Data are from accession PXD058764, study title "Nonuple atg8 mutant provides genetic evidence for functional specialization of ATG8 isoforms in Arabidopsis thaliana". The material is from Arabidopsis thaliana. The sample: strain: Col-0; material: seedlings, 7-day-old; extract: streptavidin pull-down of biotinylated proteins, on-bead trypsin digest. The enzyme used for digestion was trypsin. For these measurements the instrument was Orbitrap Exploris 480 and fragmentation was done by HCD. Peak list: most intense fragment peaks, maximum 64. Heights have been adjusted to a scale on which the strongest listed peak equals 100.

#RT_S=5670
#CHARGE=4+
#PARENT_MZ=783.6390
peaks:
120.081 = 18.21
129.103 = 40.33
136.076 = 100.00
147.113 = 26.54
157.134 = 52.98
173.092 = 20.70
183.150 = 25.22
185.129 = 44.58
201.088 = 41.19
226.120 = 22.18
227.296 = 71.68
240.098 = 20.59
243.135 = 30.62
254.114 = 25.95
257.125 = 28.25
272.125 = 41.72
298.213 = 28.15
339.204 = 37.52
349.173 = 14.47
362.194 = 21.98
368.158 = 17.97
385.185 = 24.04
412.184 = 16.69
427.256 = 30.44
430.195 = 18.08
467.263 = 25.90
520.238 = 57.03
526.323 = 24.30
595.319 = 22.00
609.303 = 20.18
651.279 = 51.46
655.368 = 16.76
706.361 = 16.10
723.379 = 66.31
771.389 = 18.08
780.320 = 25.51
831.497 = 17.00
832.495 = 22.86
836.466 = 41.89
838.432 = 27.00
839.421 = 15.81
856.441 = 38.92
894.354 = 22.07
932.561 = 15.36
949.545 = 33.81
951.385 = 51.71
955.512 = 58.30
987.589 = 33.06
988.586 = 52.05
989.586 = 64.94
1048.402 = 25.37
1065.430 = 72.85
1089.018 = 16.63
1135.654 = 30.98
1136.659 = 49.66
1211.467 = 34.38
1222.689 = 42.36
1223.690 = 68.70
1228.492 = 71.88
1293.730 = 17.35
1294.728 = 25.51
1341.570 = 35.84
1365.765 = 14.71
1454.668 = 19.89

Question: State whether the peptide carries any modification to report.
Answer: None to report.

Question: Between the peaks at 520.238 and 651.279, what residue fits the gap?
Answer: It works out to 131.041, which fits methionine (M) (residue mass 131.040).

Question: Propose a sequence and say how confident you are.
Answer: ALLEVESNVPIQQQQLLYNGNEMGNSDK
Chance of being right: 99%
Next best: none

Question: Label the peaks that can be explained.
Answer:
129.103  y1-H2O
136.076  imm(Y)
147.113  y1
157.134  a2
185.129  b2
243.135  internal LE
257.125  internal QQ
298.213  b3
339.204  internal PIQ
349.173  y3
385.185  internal QQQ
427.256  b4
430.195  internal VESN
467.263  internal PIQQ
520.238  y5
526.323  b5
595.319  internal PIQQQ
651.279  y6
655.368  b6
723.379  internal PIQQQQ
780.320  y7
838.432  b8-H2O
839.421  b8-NH3
856.441  b8
951.385  y9
955.512  b9
1048.402  y10-NH3
1065.430  y10
1089.018  y19^2+
1211.467  y11-NH3
1228.492  y11
1341.570  y12
1454.668  y13